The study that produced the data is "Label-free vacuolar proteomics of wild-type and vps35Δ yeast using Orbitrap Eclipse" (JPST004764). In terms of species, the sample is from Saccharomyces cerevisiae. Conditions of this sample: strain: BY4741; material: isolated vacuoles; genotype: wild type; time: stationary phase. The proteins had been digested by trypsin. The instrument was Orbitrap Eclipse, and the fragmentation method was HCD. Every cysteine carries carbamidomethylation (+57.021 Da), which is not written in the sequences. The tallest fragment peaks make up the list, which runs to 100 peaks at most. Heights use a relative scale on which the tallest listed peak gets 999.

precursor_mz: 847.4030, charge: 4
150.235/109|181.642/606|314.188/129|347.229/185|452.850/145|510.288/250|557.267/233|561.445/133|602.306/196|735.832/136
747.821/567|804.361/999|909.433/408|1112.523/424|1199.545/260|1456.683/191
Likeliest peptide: HHVVEPHDANDENLPLLADASPDDQFYISK
Match probability: 0.90
Lower-ranked matches: -
Modifications: none
Calculated monoisotopic mass: 3385.5851 Da
Precursor mass error: -0.7 ppm
From protein: Low-affinity phosphate transporter PHO91 (PHO91, P27514)
Protein positions: 43-72
Neutral mass: 3385.583 Da
Ion assignments: 804.36 -> b14(2+), 747.82 -> b13(2+), 1112.52 -> y9, 909.43 -> b16(2+), 1199.55 -> y10, 510.29 -> y4, 602.31 -> b5, 347.23 -> y3